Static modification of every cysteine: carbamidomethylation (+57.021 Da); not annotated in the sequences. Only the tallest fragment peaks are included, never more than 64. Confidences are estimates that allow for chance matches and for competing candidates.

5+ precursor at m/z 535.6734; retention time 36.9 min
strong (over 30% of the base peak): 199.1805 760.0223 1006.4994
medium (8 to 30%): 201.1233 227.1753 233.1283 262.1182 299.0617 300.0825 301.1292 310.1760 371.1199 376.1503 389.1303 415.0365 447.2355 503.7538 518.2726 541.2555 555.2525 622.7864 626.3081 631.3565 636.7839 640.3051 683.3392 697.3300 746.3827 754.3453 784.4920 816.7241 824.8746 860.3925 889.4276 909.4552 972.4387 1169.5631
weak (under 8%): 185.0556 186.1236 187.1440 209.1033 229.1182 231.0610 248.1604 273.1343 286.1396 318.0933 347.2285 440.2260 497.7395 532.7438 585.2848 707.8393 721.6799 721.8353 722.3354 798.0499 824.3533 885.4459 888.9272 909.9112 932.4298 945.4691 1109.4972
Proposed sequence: ILGLDDSALKNNNHYPYDLAHYK
Match probability: 0.99
Mods: none | Elemental formula: C121H180N32O37 | Share of listed intensity explained: 63% | Bond coverage: 15 of 22 | Precursor neutral mass: 2673.331 Da | Stretches of unproven order: G3-L4, S7-A8, N11-H14, Y22-K23
What each peak is: 199.18: a2; 201.12: internal-LD-CO; 209.10: internal-AH; 227.18: b2; 229.12: internal-LD; 231.06: internal-DD; 273.13: internal-HY-CO; 286.14: internal-GLD; 300.08: internal-DDS-H2O; 301.13: internal-HY; 310.18: y2; 318.09: internal-DDS; 376.15: internal-PYD; 389.13: internal-DDSA; 447.24: y3; 503.75: y8(2+); 518.27: y4; 585.28: y9(2+); 631.36: y5; 683.34: y17(3+); 697.33: internal-PYDLAH; 721.68: y18(3+); 746.38: y6; 760.02: y19(3+); 816.72: y21(3+); 824.87: y13(2+); 888.93: y14(2+); 889.43: y14(2+) iso1; 909.46: y7; 945.47: y15(2+); 1006.50: y8; 1169.56: y9

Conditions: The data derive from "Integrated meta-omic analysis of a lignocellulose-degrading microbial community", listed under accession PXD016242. Experimental condition: organism: SEM1b microbial consortium (Ruminiclostridium thermocellum, Coprothermobacter proteolyticus, Methanothermobacter thermautotrophicus and others); material: cells from culture; medium: spruce cellulose medium; time: 23 h. Digest: trypsin. Instrument: Q Exactive (fragmentation by HCD).